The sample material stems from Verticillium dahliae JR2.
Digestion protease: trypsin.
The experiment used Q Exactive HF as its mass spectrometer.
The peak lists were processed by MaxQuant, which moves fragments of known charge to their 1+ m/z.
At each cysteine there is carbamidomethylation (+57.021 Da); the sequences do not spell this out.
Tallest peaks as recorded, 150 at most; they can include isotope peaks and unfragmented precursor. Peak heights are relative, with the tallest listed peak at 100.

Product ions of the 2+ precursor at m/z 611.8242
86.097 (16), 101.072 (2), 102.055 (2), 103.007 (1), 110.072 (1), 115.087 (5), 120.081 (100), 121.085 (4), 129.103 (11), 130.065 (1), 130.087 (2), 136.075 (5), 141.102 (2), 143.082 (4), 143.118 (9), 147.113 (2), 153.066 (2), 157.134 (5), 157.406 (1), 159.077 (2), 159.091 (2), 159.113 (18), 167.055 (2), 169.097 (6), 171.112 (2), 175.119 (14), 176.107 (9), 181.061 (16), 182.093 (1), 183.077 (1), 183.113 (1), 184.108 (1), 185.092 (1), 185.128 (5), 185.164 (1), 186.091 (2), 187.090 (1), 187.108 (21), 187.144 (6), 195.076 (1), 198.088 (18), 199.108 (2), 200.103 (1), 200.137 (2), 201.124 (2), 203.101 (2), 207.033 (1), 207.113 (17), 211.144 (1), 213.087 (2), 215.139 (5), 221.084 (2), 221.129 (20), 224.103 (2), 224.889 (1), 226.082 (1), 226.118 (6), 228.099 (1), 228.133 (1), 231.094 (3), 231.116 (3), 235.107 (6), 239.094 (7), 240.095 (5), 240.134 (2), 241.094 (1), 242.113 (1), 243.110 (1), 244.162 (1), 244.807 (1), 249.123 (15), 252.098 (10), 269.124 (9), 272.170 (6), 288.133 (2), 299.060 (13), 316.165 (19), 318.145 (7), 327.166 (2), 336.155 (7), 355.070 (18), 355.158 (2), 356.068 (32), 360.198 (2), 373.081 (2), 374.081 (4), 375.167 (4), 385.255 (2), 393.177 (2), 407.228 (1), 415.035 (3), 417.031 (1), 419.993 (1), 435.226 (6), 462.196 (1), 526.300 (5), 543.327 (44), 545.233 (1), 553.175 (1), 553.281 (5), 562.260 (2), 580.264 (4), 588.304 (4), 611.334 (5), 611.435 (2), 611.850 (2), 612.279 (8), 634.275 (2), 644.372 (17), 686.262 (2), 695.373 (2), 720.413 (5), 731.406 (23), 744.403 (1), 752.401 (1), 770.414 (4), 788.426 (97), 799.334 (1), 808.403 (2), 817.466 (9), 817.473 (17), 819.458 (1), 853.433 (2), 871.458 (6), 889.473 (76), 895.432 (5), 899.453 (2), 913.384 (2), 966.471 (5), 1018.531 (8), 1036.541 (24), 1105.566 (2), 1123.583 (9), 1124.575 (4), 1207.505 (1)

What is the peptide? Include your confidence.
VSFTGSTPTGIR [high]

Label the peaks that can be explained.
| m/z | ion |
|---|---|
| 86.10 | immonium L/I |
| 120.08 | immonium F |
| 121.09 | immonium F 13C |
| 143.12 | internal-GI-CO |
| 159.08 | internal-TG |
| 159.11 | a2 |
| 169.10 | b2-H2O |
| 171.11 | internal-GI |
| 175.12 | y1 |
| 187.11 | b2 |
| 199.11 | internal-TP |
| 207.11 | internal-SF-CO |
| 221.13 | internal-FT-CO |
| 235.11 | internal-SF |
| 249.12 | internal-FT |
| 316.17 | b3-H2O |
| 318.15 | internal-SFT-H2O |
| 336.16 | internal-SFT |
| 393.18 | internal-SFTG |
| 407.23 | a4 |
| 435.23 | b4 |
| 526.30 | y5-NH3 |
| 543.33 | y5 |
| 553.28 | y11-H2O++ |
| 644.37 | y6 |
| 731.41 | y7 |
| 770.41 | y8-H2O |
| 788.43 | y8 |
| 871.46 | y9-H2O |
| 889.47 | y9 |
| 1018.53 | y10-H2O |
| 1036.54 | y10 |
| 1105.57 | y11-H2O |
| 1123.58 | y11 |

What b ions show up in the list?
b2 and b4.

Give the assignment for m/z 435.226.
The ion observed at m/z 435.226 is b4. It represents the first 4 residues (VSFT), charge 1+.

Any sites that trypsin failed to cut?
Zero.